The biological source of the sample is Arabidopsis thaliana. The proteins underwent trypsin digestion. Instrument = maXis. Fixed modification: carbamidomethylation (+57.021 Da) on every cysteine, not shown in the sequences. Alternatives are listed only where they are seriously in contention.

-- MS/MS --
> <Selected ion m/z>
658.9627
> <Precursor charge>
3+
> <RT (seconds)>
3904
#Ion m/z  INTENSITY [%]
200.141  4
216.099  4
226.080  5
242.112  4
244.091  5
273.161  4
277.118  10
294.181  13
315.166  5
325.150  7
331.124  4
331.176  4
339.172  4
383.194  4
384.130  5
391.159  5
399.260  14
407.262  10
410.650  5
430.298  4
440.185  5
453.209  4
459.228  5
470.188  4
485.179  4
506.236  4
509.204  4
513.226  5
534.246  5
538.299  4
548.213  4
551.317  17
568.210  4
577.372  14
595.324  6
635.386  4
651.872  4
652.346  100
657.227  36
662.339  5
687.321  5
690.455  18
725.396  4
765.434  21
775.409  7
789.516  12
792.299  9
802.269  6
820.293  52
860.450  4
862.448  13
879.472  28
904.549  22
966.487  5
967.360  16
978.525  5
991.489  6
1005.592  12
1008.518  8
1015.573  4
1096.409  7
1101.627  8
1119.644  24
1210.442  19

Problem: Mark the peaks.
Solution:
m/z 294.181: y_2+
m/z 407.262: y_3+
m/z 538.299: y_4+
m/z 595.324: y_5+
m/z 652.346: y_6+
m/z 765.434: y_7+
m/z 879.472: y_8+
m/z 1008.518: y_9+
m/z 384.130: b_3+
m/z 485.179: b_4+
m/z 657.227: b_6+
m/z 820.293: b_7+
m/z 410.650: b_7++
m/z 967.360: b_8+
m/z 1096.409: b_9+
m/z 1210.442: b_10+
m/z 862.448: y_8-NH3+
m/z 991.489: y_9-NH3+
m/z 802.269: b_7-H2O+
m/z 792.299: a_7+
m/z 216.099: internal EN-CO
m/z 226.080: internal EN-H2O
m/z 244.091: internal EN
m/z 277.118: internal FE
m/z 391.159: internal FEN

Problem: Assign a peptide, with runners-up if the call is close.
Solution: DHMTGDYFENIGGMLFK [near certain, 99%]

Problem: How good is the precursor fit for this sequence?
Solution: Error +0.6 ppm vs. calculated m/z 658.9623.

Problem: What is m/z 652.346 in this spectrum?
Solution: m/z 652.346 corresponds to y_6+, i.e. the last 6 residues (GGMLFK), charge 1+.